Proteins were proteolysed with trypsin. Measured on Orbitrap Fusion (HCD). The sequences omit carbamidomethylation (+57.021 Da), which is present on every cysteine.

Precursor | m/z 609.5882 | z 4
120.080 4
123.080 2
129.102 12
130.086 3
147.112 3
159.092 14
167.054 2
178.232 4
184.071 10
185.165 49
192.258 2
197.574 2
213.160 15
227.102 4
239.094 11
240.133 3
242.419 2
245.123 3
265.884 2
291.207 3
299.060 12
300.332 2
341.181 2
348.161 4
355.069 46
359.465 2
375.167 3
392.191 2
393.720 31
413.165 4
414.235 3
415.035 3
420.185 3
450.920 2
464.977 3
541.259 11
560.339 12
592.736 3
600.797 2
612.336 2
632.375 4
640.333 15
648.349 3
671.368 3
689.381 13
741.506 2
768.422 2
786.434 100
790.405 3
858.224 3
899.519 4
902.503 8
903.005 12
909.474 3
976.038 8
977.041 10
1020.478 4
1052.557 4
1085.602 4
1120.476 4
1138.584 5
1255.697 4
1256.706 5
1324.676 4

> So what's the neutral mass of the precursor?
From (m/z − 1.00728) × 4 we get 2434.324 Da.

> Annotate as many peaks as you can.
120.080 imm F, 129.102 y1-H2O+, 130.086 y1-NH3+, 147.112 y1+, 159.092 imm W, 185.165 a2+, 213.160 b2+, 227.102 internal-PE, 393.720 y7++, 413.165 internal-PEGE, 414.235 b5+, 541.259 internal-PEGEK, 560.339 y5+, 640.333 internal-PEGEKV, 671.368 y6-H2O+, 689.381 y6+, 768.422 y7-H2O+, 786.434 y7+, 790.405 b9+, 899.519 y8+, 902.503 y16++, 903.005 y16++ isotope, 976.038 y17++, 1085.602 y9+, 1255.697 y11+, 1256.706 y11+ isotope

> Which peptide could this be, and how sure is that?
VLGSGAFGTVYKGLWIPEGEKVK (confidence 0.99)

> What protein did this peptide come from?
Epidermal growth factor receptor (EGFR, P00533), residues 717 to 739.

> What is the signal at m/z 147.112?
The m/z 147.112 peak is y1+, meaning the last residue (K), charge 1+.

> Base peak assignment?
That peak, m/z 786.434, is y7+: the last 7 residues (PEGEKVK), charge 1+.

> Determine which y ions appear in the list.
y1, y5, y6, y7, y8, y9, y11, y16 and y17.